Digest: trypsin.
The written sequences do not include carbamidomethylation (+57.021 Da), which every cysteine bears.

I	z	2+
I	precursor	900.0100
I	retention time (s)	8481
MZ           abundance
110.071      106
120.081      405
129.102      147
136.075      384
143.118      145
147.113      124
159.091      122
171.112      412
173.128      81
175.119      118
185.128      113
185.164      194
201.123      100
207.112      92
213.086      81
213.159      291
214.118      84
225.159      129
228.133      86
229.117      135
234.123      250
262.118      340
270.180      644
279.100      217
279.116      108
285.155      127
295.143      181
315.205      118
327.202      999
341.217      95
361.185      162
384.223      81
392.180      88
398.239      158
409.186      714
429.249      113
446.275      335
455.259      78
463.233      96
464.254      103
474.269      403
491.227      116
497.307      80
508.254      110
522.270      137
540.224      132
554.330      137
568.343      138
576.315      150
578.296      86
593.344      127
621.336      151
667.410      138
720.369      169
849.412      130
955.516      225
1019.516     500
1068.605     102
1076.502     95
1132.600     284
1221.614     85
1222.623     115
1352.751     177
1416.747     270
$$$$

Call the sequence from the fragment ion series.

The uncharged mass of the precursor at m/z 900.0100 (2+) is 1798.005 Da.

The y series is read from the C-terminus and starts from water plus a proton (19.018):
y1 147.113: +128.095 = K
y? 464.254: +317.141 = an open gap
y? 578.296: +114.042 = N
y? 720.369: +142.073 = maybe A + A
y? 849.412: +129.043 = E
y? 1019.516: +170.104 = a gap, perhaps A + V, or G + L/I
y? 1132.600: +113.084 = L/I
y? 1416.747: +284.147 = a gap, perhaps F + H, or Q + R
Intact peptide (MH+) less the final y ion: 382.27 = an open gap

b series from the N-terminal end, starting value H+ (1.007):
b2 171.112: +170.105 = a gap, perhaps A + V, or G + L/I
b3 270.180: +99.068 = V
b? 497.307: +227.127 = a gap, perhaps A + R, or L/I + N, or Q + V
b? 554.330: +57.023 = G
b? 667.410: +113.080 = L/I

Given the precursor mass, the b ion at 270.180 and the y ion at 1416.747 break bonds that are 113.09 apart: L/I
Given the precursor mass, the b ion at 497.307 and the y ion at 1416.747 break bonds that are 114.03 apart: maybe N, or G + G

Sequence with mass gaps: (170.105 Da)VL(114.03 Da)GLL(170.104 Da)E(142.073 Da)N(317.141 Da)K. I and L are not distinguished.

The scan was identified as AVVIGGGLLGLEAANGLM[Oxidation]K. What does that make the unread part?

AV weighs 170.106, for the gap of 170.105.
GG weighs 114.043, for the gap of 114.03.
GL weighs 170.106, for the gap of 170.104.
AA weighs 142.074, for the gap of 142.073.
GLM[Oxidation] weighs 317.141, for the gap of 317.141.
Calculated mass 1798.002 Da; observed 1798.005 Da.

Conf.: almost certain
Peak annotations:
129.102	y1-H2O
143.118	a2
147.113	y1
171.112	b2
228.133	int IGG
270.180	b3
285.155	int NGL
327.202	int VIGG
341.217	int GGLL
464.254	y4
497.307	b6
554.330	b7
578.296	y5
667.410	b8
720.369	y7
849.412	y8
955.516	y10-CH4SO
1019.516	y10
1068.605	y11-CH4SO
1132.600	y11
1352.751	y15-CH4SO
1416.747	y15